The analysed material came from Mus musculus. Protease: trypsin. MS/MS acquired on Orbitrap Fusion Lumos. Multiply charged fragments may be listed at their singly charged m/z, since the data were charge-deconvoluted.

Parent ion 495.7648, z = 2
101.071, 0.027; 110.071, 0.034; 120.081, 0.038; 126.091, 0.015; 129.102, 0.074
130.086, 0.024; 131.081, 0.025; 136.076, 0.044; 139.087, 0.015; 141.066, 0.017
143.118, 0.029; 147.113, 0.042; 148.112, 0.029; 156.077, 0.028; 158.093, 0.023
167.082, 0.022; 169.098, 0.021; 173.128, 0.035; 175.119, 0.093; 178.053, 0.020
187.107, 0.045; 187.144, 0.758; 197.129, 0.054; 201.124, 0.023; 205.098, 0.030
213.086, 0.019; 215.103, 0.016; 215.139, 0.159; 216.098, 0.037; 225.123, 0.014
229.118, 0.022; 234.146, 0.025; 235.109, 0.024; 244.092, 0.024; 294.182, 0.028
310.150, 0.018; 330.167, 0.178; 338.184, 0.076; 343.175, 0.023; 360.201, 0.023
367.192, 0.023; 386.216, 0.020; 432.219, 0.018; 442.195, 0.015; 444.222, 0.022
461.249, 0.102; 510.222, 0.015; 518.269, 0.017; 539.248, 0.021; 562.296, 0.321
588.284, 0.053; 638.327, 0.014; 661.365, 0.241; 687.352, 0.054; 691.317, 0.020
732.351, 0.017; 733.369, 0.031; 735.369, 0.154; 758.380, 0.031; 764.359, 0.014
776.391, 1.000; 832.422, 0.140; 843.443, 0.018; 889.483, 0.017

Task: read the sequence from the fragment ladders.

Precursor record: m/z 495.7648 | charge 2+ | neutral mass 989.515 Da.

y ladder (C-terminus first), start = water + proton (19.018):
y1 175.119: +156.101 = R
y3 360.201: +185.082 = a gap that may be A + N, or G + Q (this step gives no order)
y4 461.249: +101.048 = T
y5 562.296: +101.047 = T
y6 661.365: +99.069 = V
y7 776.391: +115.026 = D
y8 889.483: +113.092 = L/I
Remaining mass between the last y ion and MH+: 101.04 = T

b series read N-terminus first; origin at a proton (1.007):
b2 215.139: +214.132 = a gap that may be L/I + T (this step gives no order)
b3 330.167: +115.028 = D

That gives TLDVTT{185.082}R; these steps do not settle the rest. Read L as L or I.

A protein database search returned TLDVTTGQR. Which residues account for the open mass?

185.082 Da is GQ, whose residues add up to 185.080.
The peptide's calculated mass is 989.514 Da.

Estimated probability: 99%
Labelled peaks: y1 +R 175.12 | y3 +GQ 360.20 | y4 +T 461.25 | y5 +T 562.30 | y6 +V 661.37 | y7 +D 776.39 | y8 +L 889.48 | b2 +TL 215.14 | b3 +D 330.17 | y1-NH3 158.09 | y3-NH3 343.18 | y4-NH3 444.22 | y7-H2O 758.38 | b2-H2O 197.13 | a2 187.14 | int. VT-CO 173.13 | int. DV-CO 187.11 | int. VT 201.12 | int. DV 215.10 | int. LD 229.12 | Q immonium 101.07